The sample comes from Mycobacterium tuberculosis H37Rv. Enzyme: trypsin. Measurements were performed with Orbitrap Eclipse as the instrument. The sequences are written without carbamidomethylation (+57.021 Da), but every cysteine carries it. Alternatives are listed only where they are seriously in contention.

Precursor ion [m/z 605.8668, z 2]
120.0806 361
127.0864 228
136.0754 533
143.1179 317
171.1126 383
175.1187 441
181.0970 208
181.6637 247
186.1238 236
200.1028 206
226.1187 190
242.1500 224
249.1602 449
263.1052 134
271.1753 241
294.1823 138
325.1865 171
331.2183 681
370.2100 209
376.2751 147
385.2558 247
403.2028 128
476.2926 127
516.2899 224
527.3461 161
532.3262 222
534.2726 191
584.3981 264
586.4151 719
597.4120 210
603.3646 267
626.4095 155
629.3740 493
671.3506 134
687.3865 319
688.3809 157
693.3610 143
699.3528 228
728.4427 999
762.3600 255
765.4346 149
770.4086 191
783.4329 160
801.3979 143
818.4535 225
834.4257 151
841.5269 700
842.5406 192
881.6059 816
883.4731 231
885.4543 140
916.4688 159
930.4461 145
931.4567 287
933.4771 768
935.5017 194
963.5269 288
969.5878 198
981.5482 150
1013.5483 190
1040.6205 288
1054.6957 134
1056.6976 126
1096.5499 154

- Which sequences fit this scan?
  - AVAQIVLLNNR - secure, 99%

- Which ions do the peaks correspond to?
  {"175.1187": "y(1)", "403.2028": "y(3)", "516.2899": "y(4)", "629.3740": "y(5)", "728.4427": "y(6)", "841.5269": "y(7)", "969.5878": "y(8)", "1040.6205": "y(9)", "171.1126": "b(2)", "242.1500": "b(3)", "370.2100": "b(4)", "143.1179": "a(2)"}